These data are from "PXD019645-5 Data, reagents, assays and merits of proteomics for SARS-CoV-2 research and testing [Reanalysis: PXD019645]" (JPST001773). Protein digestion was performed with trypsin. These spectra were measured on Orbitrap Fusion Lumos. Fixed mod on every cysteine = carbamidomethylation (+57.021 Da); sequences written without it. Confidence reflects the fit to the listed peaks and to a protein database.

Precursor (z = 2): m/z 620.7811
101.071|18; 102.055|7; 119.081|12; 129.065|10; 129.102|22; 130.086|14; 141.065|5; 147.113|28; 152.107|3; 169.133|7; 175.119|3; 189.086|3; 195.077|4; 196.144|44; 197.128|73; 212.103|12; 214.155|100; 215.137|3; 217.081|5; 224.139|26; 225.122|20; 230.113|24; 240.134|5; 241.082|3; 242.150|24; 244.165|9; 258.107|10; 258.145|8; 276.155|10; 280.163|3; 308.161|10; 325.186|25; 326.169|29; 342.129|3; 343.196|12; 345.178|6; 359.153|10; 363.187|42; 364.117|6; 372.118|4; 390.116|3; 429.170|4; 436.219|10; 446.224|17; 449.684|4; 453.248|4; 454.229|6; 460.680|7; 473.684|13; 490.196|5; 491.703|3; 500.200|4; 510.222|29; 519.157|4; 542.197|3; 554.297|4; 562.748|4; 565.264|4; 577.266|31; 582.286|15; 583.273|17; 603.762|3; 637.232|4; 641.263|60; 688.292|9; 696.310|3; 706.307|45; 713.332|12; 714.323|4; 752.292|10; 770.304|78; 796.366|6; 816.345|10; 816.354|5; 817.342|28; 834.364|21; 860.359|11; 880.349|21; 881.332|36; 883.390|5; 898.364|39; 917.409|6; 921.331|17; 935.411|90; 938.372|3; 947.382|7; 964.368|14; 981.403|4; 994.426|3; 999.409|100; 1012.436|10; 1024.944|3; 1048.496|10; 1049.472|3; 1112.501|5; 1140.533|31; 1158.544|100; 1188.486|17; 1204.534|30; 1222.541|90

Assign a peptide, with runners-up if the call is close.
QLTQEM(+15.99)M(+15.99)AEK
How sure: 99%

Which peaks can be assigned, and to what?
y1	147.113
y2	276.155
y5	641.263
y6	770.304
y7	898.364
y7(2+)	449.684
y8	999.409
y9	1112.501
b2	242.150
b3	343.196
y1-H2O	129.102
y1-NH3	130.086
y2-H2O	258.145
y5-CH4SO	577.266
y6-CH4SO	706.307
y6-H2O	752.292
y7-CH4SO	834.364
y7-H2O	880.349
y7-NH3	881.332
y8-CH4SO	935.411
y8-H2O	981.403
y9-CH4SO	1048.496
b2-H2O	224.139
b2-NH3	225.122
b3-H2O	325.186
b3-NH3	326.169
b4-H2O	453.248
b4-NH3	454.229
b5-H2O	582.286
b5-NH3	583.273
a1	101.071
a2	214.155
int LT-H2O	197.128
int TQ-H2O	212.103
int LT	215.137
int TQ	230.113
int QE	258.107
int TQE	359.153
imm(E)	102.055

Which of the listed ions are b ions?
b2 and b3.

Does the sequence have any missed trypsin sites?
The peptide contains none.